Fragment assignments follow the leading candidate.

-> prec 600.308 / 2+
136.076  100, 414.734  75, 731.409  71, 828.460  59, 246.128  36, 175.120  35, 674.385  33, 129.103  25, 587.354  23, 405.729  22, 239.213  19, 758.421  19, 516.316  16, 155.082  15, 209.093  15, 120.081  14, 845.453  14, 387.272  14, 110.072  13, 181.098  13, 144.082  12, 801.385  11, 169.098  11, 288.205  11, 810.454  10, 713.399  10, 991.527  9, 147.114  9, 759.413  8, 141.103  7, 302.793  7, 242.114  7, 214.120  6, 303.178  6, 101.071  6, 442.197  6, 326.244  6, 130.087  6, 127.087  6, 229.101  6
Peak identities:
  136.076 immonium Y
  414.734 y8++
  731.409 y7+
  828.460 y8+
  175.120 y1+
  674.385 y6+
  587.354 y5+
  405.729 y8-H2O++
  516.316 y4+
  155.082 int(PG)
  209.093 b2+
  387.272 y3+
  181.098 a2+
  288.205 y2+
  810.454 y8-H2O+
  713.399 y7-H2O+
  991.527 y9+
  242.114 int(PGS)
  442.197 int(PGSAE)
  127.087 int(PG-CO)
Proposed peptide: (pyro)-EPYPGSAEVIR
Confidence in the match: moderate
Other possibilities: nothing close

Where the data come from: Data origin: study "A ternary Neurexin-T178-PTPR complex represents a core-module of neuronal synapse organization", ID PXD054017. The study's record names Mus musculus and Rattus norvegicus. The sample was digested using trypsin. Fragmentation = HCD.